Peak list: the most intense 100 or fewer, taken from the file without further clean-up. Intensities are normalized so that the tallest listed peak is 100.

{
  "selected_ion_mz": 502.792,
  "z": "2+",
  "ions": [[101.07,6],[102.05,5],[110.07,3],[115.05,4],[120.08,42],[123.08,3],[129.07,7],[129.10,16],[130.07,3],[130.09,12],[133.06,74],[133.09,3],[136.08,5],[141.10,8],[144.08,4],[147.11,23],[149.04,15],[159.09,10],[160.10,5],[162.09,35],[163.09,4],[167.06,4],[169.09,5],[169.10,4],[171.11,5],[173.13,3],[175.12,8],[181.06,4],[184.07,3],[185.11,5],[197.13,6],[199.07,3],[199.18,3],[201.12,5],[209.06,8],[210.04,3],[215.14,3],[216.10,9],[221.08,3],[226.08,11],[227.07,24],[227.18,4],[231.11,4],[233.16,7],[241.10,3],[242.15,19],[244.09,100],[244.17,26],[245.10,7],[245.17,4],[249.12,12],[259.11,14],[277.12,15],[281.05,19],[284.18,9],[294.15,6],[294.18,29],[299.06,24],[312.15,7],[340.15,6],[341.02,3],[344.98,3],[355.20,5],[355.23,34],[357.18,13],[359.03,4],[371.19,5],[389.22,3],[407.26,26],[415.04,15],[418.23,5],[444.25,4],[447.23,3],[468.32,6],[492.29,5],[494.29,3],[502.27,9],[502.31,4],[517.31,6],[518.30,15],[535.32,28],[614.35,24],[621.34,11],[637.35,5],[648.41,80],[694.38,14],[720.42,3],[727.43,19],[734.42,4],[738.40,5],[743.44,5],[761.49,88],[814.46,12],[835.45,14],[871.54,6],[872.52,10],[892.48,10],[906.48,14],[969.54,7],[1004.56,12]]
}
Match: DQIIQLFK
Assignment confidence: 99%
Mods: none
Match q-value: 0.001
Order not shown by the fragments: D1-Q2
Peaks accounted for: 244.09: b2; 761.49: y6; 648.41: y5; 120.08: immonium F; 355.23: int. QII; 294.18: y2; 535.32: y4; 407.26: y3; 227.07: b2-NH3; 147.11: y1; 242.15: int. QI; 129.10: y1-H2O; 518.30: y4-NH3; 694.38: b6-NH3; 357.18: b3; 130.09: y1-NH3; 226.08: b2-H2O; 872.52: y7-NH3; 216.10: a2; 245.10: b2+i; 517.31: y4-H2O; 101.07: immonium Q; 340.15: b3-NH3; 468.32: int. IIQL; 227.18: int. II; 199.18: int. II-CO; 389.22: int. QLF

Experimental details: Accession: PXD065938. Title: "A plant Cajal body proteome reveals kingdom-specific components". Sample organism: Nicotiana benthamiana. Digestion: trypsin. Multiply charged fragments may be listed at their singly charged m/z, since the data were charge-deconvoluted.